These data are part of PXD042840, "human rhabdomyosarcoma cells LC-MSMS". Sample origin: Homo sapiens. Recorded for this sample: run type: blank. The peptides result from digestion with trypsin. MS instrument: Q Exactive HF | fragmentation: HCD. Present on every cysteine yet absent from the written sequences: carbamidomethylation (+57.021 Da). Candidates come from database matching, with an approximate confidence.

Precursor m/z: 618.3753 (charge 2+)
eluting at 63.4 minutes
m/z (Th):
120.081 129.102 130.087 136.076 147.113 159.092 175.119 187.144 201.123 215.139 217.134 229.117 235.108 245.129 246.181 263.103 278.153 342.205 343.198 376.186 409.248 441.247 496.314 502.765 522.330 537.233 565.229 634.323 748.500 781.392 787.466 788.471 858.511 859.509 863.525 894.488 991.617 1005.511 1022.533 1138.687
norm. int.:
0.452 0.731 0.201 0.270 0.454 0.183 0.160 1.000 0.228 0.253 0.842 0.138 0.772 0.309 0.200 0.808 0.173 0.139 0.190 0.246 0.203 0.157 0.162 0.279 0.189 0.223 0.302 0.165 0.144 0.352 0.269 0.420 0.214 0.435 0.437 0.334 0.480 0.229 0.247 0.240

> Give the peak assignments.
mz,ion
147.113,y1 +K
246.181,y2 +V
409.248,y3 +Y
522.330,y4 +L
748.500,y6 +II
863.525,y7 +D
991.617,y8 +K
496.314,y8 2+
1138.687,y9 +F
245.129,b2 +PF
129.102,y1-H2O
130.087,y1-NH3
217.134,a2
342.205,internal DII
120.081,F immonium
136.076,Y immonium

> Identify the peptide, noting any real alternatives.
PFKDIILYVK
Posterior probability: 0.99

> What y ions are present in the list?
y1, y2, y3, y4, y6, y7, y8 and y9.

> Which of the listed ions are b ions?
b2.

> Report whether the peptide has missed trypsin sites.
1, located after K3.

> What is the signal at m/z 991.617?
That's y8 at m/z 991.617, in other words the last 8 residues (KDIILYVK), charge 1+.